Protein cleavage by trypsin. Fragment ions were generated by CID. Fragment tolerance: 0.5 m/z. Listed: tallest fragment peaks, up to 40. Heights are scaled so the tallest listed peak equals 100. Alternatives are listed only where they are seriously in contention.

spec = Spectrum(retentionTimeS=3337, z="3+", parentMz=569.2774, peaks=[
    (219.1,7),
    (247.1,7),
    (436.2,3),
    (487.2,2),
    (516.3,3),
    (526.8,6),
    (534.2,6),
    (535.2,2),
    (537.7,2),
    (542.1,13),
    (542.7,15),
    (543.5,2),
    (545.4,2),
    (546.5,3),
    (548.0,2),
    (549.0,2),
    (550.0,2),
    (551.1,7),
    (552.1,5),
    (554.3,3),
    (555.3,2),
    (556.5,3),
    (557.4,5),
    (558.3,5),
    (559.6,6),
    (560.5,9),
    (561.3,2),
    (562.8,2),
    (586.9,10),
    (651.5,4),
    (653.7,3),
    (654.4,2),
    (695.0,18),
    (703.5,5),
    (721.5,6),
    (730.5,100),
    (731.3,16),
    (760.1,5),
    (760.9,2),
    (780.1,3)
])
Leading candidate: FVASEGEDFHLLEGR (confidence 0.99)
Formula: C76H112N20O25 | Theoretical neutral mass: 1704.8107 Da | Precursor mass error: -0.2 ppm | Bonds covered: 6 of 14
Ions assigned: {"436.2": "y7²⁺", "586.9": "y10²⁺", "651.5": "y11²⁺", "695.0": "y12²⁺", "730.5": "y13²⁺", "247.1": "b2", "534.2": "b5", "560.5": "b10²⁺", "219.1": "a2", "535.2": "b5 13C"}